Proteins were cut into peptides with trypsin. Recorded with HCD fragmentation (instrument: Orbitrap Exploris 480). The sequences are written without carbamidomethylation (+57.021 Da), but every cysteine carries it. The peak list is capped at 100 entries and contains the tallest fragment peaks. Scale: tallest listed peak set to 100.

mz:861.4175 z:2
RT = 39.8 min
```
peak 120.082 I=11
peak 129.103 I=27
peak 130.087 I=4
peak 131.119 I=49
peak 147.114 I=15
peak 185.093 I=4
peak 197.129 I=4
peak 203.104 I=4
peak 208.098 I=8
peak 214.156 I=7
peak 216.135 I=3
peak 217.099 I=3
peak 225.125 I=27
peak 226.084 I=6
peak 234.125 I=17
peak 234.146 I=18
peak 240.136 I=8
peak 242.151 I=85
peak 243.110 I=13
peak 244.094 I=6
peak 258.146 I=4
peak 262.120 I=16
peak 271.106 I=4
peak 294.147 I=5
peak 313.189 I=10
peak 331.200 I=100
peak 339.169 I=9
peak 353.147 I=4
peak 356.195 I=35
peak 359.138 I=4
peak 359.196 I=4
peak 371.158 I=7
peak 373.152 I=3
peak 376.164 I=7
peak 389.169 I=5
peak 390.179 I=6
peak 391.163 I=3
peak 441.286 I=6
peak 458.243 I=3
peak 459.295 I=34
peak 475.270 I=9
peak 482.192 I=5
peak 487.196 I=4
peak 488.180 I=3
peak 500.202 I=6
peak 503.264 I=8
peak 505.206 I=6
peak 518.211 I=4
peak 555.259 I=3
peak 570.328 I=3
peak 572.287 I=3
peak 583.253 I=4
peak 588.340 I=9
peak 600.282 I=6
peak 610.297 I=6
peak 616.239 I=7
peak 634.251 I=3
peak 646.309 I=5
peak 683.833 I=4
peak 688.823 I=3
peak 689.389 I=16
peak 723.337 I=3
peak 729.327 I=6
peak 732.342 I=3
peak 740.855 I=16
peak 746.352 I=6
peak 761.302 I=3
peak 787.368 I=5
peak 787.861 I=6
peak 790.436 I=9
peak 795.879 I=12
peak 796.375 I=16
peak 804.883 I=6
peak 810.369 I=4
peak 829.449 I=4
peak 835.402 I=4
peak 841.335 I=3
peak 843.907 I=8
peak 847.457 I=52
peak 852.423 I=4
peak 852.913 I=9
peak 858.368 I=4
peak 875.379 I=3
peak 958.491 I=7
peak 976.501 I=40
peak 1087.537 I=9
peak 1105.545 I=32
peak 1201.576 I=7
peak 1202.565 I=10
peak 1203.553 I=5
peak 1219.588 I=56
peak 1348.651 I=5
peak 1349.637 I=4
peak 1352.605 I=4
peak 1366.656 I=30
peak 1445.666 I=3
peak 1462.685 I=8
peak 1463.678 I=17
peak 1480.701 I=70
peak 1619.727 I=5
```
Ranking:
#1 LQNFNEEGTTEKPSK	secure
Elemental formula: C73H116N20O28
Theoretical neutral mass: 1720.8268 Da
Precursor mass error: -3.7 ppm
Explained intensity: 84%
Cleavages seen: 14 of 14
Peak assignments:
  331.200 y3
  242.151 b2
  1480.701 y13
  1219.588 y11
  847.457 y8
  976.501 y9
  356.195 b3
  459.295 y4
  1105.545 y10
  1366.656 y12
  129.103 y1-H2O
  225.125 b2-NH3
  234.146 y2
  234.125 NF-CO internal
  1463.678 y13-NH3
  262.120 NF internal
  689.389 y6
  740.855 y13 2+
  796.375 y14-NH3 2+
  147.114 y1
  243.110 QN internal
  795.879 y14-H2O 2+
  120.082 F immonium
  313.189 y3-H2O
  1202.565 y11-NH3
  339.169 b3-NH3
  790.436 y7
  1087.537 y10-H2O
  475.270 a4
  588.340 y5
  852.913 prec-NH3 2+
  503.264 b4
  240.136 EK-H2O internal
  1462.685 y13-H2O
  1201.576 y11-H2O
  214.156 a2
  376.164 NFN internal
  958.491 y9-H2O
  746.352 b6
  390.179 QNF internal
  610.297 y11 2+
  244.094 NE internal
  505.206 NFNE internal
  804.883 y14 2+
  226.084 NE-H2O internal
  600.282 b5-NH3
  441.286 y4-H2O
  729.327 b6-NH3
  389.169 EGTT internal
  1348.651 y12-H2O
  683.833 y12 2+
  858.368 b7-NH3
  258.146 EK internal
  185.093 PS internal
  852.423 prec-H2O 2+
  359.196 TEK internal
  203.104 TT internal
  829.449 y8-H2O
  1349.637 y12-NH3
  130.087 y1-NH3
  570.328 y5-H2O
  373.152 FNE-H2O internal
  732.342 y13-NH3 2+
  391.163 FNE internal
  216.135 y2-H2O